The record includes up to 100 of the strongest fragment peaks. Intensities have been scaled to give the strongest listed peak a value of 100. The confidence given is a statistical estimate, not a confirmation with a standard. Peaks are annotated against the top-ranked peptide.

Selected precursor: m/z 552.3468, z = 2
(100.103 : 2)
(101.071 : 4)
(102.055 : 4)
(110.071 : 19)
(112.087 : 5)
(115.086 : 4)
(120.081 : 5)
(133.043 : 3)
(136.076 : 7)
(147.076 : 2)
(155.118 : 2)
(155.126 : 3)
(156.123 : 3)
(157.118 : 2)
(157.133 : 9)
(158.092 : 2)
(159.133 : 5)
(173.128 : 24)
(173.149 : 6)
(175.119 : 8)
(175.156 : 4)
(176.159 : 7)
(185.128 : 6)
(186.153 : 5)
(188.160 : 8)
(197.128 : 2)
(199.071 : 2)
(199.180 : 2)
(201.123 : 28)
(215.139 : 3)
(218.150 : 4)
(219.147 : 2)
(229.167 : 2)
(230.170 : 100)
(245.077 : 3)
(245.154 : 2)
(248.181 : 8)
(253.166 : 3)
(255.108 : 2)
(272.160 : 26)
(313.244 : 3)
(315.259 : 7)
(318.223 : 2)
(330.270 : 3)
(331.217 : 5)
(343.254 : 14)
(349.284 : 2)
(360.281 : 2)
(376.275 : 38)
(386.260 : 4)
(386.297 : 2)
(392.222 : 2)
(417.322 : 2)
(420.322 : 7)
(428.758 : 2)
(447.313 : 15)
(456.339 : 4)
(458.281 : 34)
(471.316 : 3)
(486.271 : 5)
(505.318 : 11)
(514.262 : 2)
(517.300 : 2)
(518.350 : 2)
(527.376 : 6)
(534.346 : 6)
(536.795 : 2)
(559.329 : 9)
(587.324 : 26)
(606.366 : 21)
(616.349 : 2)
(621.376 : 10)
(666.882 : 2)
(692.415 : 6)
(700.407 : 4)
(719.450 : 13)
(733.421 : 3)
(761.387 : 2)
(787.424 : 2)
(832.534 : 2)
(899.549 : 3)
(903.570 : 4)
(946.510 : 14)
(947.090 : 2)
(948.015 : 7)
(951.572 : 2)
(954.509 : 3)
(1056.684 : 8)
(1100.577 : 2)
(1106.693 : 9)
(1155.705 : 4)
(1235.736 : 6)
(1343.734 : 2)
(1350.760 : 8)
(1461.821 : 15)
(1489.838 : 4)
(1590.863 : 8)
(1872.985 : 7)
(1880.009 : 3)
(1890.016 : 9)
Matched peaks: 230.170 whole tag; 376.275 y1; 201.123 b2; 272.160 b3; 173.128 a2; 606.366 y3; 719.450 y4; 505.318 y2; 102.055 E immonium; 903.570 y6; 832.534 y5
Proposed peptides:
* TVALLTEK[TMT6plex] 0.99
PTMs: a TMT 6/10/11-plex tag on K8; Elemental formula: C47[13C]4H91N10[15N]O15; Mass error: -0.9 ppm; Explained intensity: 37%; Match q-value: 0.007; Stretches of unproven order: T1-V2

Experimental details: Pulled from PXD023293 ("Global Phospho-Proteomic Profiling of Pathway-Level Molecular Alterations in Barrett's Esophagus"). Species sampled: Homo sapiens. Sample details: material: esophageal biopsy; multiplexed: Barrett's esophagus, paired adjacent normal and non-Barrett's control biopsies. The digestion used trypsin. MS used: Q Exactive HF-X. Charge deconvolution was applied to those fragments whose charge was readable.